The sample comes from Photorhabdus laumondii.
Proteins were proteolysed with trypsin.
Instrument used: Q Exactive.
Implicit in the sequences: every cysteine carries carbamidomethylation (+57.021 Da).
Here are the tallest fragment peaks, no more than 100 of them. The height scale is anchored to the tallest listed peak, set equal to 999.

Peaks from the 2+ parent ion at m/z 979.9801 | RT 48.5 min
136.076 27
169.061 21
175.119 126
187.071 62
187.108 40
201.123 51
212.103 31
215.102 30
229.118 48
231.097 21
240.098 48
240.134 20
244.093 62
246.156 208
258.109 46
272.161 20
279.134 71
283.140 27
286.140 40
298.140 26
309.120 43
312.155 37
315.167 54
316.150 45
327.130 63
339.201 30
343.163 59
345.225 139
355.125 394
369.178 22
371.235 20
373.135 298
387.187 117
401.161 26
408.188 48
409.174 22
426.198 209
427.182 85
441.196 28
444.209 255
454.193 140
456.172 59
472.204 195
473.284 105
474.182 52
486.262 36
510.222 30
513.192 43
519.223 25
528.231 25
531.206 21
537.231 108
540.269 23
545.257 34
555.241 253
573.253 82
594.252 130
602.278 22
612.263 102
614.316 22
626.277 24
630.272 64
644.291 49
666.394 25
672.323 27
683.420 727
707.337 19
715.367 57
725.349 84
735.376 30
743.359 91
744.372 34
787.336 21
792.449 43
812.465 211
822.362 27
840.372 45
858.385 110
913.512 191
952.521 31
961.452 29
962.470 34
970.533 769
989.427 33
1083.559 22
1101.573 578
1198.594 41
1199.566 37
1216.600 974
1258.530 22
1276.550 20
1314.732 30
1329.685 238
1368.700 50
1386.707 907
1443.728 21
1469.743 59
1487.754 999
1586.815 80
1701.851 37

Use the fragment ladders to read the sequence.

Neutral mass 1957.946 Da (precursor m/z 979.9801, 2+).

The y ladder begins at 19.018 (water plus a proton) and is read from the C-terminus:
y1 175.119: +156.101 = R
y2 246.156: +71.037 = A
y3 345.225: +99.069 = V
y4 473.284: +128.059 = Q
y6 683.420: +210.136 = possibly L/I + P (order not shown)
y7 812.465: +129.045 = E
y8 913.512: +101.047 = T
y9 970.533: +57.021 = G
y10 1101.573: +131.040 = M
y11 1216.600: +115.027 = D
y12 1329.685: +113.085 = L/I
y13 1386.707: +57.022 = G
y14 1487.754: +101.047 = T
y15 1586.815: +99.061 = V
y16 1701.851: +115.036 = D
From the last y ion to the whole peptide (MH+): 257.10 = possibly A + W, or C(+57.02) + P, or E + Q (order not shown)

From the N-terminus, the b series, with one proton (1.007) as its origin:
b? 187.071: +186.064 = possibly W, or A + D, or E + G (order not shown)
b? 258.109: +71.038 = A
b? 373.135: +115.026 = D
b? 472.204: +99.069 = V
b? 573.253: +101.049 = T
b? 630.272: +57.019 = G
b? 743.359: +113.087 = L/I
b? 858.385: +115.026 = D
b? 989.427: +131.042 = M

That gives [186.064 Da]ADVTGLDMGTE[210.136 Da]QVAR; these steps do not settle the rest. Read L as L or I.

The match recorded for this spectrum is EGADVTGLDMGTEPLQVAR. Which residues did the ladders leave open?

186.064: EG, 186.064 by calculation
210.136: PL, 210.137 by calculation
Total: 1957.942 Da calculated, 1957.946 Da from the precursor.

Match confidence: near certain, 99%
Fragment annotation:
175.119 → y1+
246.156 → y2+
345.225 → y3+
473.284 → y4+
683.420 → y6+
812.465 → y7+
913.512 → y8+
970.533 → y9+
1101.573 → y10+
1216.600 → y11+
1329.685 → y12+
1386.707 → y13+
1487.754 → y14+
1586.815 → y15+
1701.851 → y16+
187.071 → b2+
258.109 → b3+
373.135 → b4+
472.204 → b5+
573.253 → b6+
630.272 → b7+
743.359 → b8+
858.385 → b9+
989.427 → b10+
666.394 → y6-NH3+
952.521 → y9-H2O+
1083.559 → y10-H2O+
1198.594 → y11-H2O+
1199.566 → y11-NH3+
1368.700 → y13-H2O+
1469.743 → y14-H2O+
735.376 → y14-H2O++
169.061 → b2-H2O+
240.098 → b3-H2O+
355.125 → b4-H2O+
454.193 → b5-H2O+
555.241 → b6-H2O+
612.263 → b7-H2O+
725.349 → b8-H2O+
840.372 → b9-H2O+
1258.530 → b13-H2O+
444.209 → a5+
545.257 → a6+
602.278 → a7+
715.367 → a8+
187.108 → int(DV-CO)
201.123 → int(VT)
215.102 → int(DV)
229.118 → int(LD)
231.097 → int(TE)
244.093 → int(GAD)
272.161 → int(TGL)
286.140 → int(ADV)
298.140 → int(DVT-H2O)
316.150 → int(DVT)
339.201 → int(PLQ)
343.163 → int(GADV)
371.235 → int(VTGL)
387.187 → int(ADVT)
744.372 → b8+ isotope